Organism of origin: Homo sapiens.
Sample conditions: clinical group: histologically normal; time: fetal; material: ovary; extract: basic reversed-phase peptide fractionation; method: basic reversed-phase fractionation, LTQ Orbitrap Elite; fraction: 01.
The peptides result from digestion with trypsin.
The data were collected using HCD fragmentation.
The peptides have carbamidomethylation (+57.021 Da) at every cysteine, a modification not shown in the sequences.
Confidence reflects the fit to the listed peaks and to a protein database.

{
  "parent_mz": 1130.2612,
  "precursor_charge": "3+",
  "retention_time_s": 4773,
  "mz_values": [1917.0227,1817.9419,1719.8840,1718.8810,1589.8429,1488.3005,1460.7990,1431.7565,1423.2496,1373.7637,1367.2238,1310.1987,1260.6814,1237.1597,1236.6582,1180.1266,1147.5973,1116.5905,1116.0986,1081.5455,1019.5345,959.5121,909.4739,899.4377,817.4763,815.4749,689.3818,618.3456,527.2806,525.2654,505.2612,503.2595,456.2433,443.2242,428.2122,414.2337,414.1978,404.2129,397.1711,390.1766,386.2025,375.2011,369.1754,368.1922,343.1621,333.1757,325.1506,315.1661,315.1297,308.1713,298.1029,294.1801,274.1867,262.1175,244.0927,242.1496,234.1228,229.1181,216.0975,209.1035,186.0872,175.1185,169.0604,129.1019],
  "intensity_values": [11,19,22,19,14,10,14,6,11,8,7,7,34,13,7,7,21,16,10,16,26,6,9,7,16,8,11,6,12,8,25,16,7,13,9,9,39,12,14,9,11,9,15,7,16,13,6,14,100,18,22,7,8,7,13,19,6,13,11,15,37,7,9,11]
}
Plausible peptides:
1) ANEVLQNFLQSQVVVEESILQSDKALTAGEK via the M+1 peak: 90%
Elemental formula: C147H243N39O52
Matched intensity: 84%
Bond coverage: 24 of 30
Organism: Homo sapiens
Neutral mass: 3387.762 Da (M+1 peak)
Assignments: 333.1757 y3, 404.2129 y4, 505.2612 y5, 618.3456 y6, 689.3818 y7, 817.4763 y8, 1019.5345 y10, 1147.5973 y11, 1260.6814 y12, 1373.7637 y13, 1460.7990 y14, 1589.8429 y15, 1718.8810 y16, 1817.9419 y17, 909.4739 y17²⁺, 1917.0227 y18, 1116.0986 y21²⁺, 1180.1266 y22²⁺, 1236.6582 y23²⁺, 1310.1987 y24²⁺, 1367.2238 y25²⁺, 186.0872 b2, 315.1297 b3, 414.1978 b4, 527.2806 b5, 129.1019 y1-H2O, 315.1661 y3-H2O, 386.2025 y4-H2O, 169.0604 b2-NH3, 298.1029 b3-NH3, 397.1711 b4-NH3, 899.4377 b8-NH3, 216.0975 internal QS, 229.1181 internal EV, 234.1228 internal NF-CO, 242.1496 internal LQ, 244.0927 internal NE, 262.1175 internal NF, 325.1506 internal NEV-H2O, 343.1621 internal NEV, 375.2011 internal NFL, 390.1766 internal QNF, 414.2337 internal SQVV, 443.2242 internal QSQV, 456.2433 internal NEVL, 503.2595 internal LQNF, 1116.5905 y21²⁺ iso1, 1237.1597 y23²⁺ iso1, 1719.8840 y16 iso1